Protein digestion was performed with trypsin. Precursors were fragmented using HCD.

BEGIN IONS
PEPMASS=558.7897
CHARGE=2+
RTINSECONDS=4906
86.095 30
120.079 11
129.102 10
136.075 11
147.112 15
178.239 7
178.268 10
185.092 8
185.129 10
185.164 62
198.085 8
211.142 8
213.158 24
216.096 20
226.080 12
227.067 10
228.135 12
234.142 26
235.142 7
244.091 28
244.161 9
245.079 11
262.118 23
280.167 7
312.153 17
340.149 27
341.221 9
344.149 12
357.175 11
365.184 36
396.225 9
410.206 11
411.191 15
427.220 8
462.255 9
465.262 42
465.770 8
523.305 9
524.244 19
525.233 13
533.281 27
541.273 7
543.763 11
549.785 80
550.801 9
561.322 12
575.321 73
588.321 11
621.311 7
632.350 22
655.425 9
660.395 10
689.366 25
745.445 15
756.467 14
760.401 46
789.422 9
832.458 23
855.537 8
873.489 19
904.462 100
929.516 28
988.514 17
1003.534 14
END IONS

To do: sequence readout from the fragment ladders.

Converting the precursor at m/z 558.7897 (2+) to neutral mass gives 1115.565 Da.

Reading from the C-terminal end, the y series starts at water plus a proton (19.018):
y1 147.112: +128.094 = K
y2 234.142: +87.030 = S
y3 365.184: +131.042 = M
y5 575.321: +210.137 = a gap that may be L/I + P (this step gives no order)
y6 689.366: +114.045 = N
y7 760.401: +71.035 = A
y8 873.489: +113.088 = L/I
y9 988.514: +115.025 = D
From the final y ion to the full peptide (MH+): 128.06 = Q

b ladder, read from the N-terminal end, beginning with a proton (1.007):
b2 244.091: +243.084 = a gap that may be D + Q, or E + N, or G + W (this step gives no order)
b3 357.175: +113.084 = L/I

Result: QDLAN[gap 210.137]MSK, incomplete where a mass is shown. Read L as L or I.

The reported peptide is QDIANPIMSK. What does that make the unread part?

The gap of 210.137 is PI, calculated 210.137.
The peptide's calculated mass is 1115.564 Da.

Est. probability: 99%
Identified fragments: 86.095: L/I immonium, 129.102: y1-H2O, 147.112: y1, 185.129: int IA, 211.142: int PI, 216.096: a2, 226.080: b2-H2O, 227.067: b2-NH3, 234.142: y2, 244.091: b2, 340.149: b3-NH3, 357.175: b3, 365.184: y3, 396.225: int IANP, 410.206: b4-H2O, 411.191: b4-NH3, 524.244: b5-H2O, 525.233: b5-NH3, 549.785: prec-H2O++, 575.321: y5, 621.311: b6-H2O, 689.366: y6, 760.401: y7, 873.489: y8, 988.514: y9